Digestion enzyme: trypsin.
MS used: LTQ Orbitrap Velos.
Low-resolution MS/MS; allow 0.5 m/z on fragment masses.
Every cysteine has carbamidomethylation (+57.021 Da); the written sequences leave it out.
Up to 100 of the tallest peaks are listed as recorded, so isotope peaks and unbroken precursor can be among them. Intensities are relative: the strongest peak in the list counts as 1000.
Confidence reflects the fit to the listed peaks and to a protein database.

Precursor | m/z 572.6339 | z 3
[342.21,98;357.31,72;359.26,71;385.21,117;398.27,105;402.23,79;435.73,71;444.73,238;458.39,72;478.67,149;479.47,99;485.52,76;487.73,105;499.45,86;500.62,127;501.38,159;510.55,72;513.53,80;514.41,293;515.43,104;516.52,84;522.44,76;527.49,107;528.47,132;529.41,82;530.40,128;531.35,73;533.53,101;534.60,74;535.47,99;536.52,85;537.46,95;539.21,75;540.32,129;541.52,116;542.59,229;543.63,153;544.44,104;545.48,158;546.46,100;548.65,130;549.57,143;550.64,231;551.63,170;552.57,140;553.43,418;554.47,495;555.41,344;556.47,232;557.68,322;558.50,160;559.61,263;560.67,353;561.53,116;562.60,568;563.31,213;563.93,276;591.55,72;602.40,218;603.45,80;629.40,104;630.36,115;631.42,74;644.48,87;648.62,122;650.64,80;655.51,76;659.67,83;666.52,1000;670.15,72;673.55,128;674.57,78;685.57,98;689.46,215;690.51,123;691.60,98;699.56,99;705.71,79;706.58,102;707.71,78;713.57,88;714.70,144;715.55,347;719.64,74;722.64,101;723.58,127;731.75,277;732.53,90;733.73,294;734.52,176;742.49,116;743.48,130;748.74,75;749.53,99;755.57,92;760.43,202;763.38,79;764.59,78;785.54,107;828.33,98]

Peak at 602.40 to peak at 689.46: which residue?
Delta = 87.06; match: serine (S) (residue mass 87.03).

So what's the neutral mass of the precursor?
In daltons, 1714.880, from (m/z − 1.00728) × 3.

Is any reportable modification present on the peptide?
No reportable modification.

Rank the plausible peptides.
LGVQSTEIQASPVAGMK
Conf.: 0.99
Next best: none close

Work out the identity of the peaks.
398.27,b_4+
485.52,b_5+
501.38,y_10++
514.41,b_10++
557.68,b_11++
602.40,y_6+
603.45,y_6+ isotope
689.46,y_7+
690.51,y_7+ isotope
715.55,b_7+
760.43,y_8+
785.54,b_16++